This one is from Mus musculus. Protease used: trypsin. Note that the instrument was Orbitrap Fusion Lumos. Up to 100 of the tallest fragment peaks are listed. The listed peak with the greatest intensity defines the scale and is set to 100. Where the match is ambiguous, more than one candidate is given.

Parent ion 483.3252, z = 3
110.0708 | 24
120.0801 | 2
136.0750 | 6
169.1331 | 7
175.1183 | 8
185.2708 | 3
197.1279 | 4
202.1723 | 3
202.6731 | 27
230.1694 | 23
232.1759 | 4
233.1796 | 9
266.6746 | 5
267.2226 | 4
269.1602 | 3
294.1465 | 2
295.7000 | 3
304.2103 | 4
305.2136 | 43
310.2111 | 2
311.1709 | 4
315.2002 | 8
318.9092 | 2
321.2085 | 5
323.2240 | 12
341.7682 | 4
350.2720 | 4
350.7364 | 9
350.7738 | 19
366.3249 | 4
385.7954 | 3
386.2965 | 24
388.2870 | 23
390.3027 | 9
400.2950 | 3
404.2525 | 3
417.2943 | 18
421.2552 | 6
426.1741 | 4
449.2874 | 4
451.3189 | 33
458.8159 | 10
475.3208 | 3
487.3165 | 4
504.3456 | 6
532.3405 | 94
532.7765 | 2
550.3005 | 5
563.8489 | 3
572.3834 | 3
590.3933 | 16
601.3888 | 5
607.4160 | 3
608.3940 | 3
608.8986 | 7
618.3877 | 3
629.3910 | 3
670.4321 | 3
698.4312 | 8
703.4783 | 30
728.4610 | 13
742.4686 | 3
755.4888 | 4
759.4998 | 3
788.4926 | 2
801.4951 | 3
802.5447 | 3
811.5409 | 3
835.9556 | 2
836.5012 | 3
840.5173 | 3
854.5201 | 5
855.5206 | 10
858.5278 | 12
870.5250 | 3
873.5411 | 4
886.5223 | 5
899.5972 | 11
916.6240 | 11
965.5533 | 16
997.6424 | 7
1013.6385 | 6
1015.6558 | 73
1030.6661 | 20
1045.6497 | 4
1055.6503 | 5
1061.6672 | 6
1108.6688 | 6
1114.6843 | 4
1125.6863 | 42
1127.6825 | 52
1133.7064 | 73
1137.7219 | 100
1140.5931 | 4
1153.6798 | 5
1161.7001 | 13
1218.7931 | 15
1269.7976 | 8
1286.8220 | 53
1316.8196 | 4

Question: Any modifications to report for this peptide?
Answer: Yes - a TMTpro tag on the N-terminus and a TMTpro tag on K7.

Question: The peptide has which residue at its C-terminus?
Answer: The residue is lysine (K).

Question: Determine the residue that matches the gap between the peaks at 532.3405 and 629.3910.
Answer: The residue matching the gap of 97.0505 is proline (P), residue mass 97.0528.

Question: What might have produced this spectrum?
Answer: [+304.2071]-LNPVLRK[+304.2071]
Est. probability: 98%

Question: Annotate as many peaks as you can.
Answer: 295.7000 = y2-NH3++; 304.2103 = y2++; 305.2136 = whole tag; 310.2111 = PVL internal; 311.1709 = NPV internal; 390.3027 = a1; 451.3189 = y1; 458.8159 = y5++; 504.3456 = a2; 532.3405 = b2; 590.3933 = y2-NH3; 607.4160 = y2; 629.3910 = b3; 703.4783 = y3-NH3; 728.4610 = b4; 802.5447 = y4-NH3; 899.5972 = y5-NH3; 916.6240 = y5; 997.6424 = b6; 1013.6385 = y6-NH3; 1030.6661 = y6

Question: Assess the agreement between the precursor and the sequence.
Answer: Compared with the calculated m/z (483.3250), the error amounts to +0.4 ppm.